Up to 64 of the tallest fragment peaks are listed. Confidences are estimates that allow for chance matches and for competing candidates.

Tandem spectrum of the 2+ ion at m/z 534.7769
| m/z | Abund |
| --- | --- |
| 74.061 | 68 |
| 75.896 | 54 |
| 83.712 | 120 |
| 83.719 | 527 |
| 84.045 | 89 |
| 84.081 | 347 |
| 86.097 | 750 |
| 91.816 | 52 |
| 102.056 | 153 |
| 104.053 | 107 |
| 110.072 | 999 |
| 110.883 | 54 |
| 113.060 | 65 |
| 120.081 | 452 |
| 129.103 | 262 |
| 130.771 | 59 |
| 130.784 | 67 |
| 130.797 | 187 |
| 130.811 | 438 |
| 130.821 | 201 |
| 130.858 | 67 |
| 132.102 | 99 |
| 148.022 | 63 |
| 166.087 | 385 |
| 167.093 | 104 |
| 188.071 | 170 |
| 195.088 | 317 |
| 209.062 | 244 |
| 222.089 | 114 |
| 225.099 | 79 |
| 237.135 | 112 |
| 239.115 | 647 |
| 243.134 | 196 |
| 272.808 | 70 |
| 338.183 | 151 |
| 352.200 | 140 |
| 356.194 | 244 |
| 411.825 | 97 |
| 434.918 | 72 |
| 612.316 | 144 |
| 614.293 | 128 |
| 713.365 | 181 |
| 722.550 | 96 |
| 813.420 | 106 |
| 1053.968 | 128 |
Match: THLFDVHSL 99%
Modified residues: none
Chemical formula: C49H73N13O14
Theoretical neutral mass: 1067.5400 Da
Intensity explained: 44%
Cleavages seen: 5 of 8
From protein: Ubiquitin carboxyl-terminal hydrolase 30 (USP30, Q70CQ3)
Location: 184-192
Protein's organism: Homo sapiens
Residues the ladder does not order: T1-H2, F4-D5, H7-S8
Peaks accounted for: 132.102 (y1), 356.194 (y3), 239.115 (b2), 352.200 (b3), 614.293 (b5), 713.365 (b6), 338.183 (y3-H2O), 74.061 (a1), 225.099 (int HS), 237.135 (int VH), 86.097 (imm. L/I), 110.072 (imm. H), 120.081 (imm. F)

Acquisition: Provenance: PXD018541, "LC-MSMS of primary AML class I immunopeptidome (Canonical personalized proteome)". The sample analysed here came from Homo sapiens. Sample conditions: material: leukemic blasts; clinical group: acute myeloid leukemia; extract: MHC class I peptides. Note that the peptides were measured with no protease digestion. Mass spectrometer used: Q Exactive HF.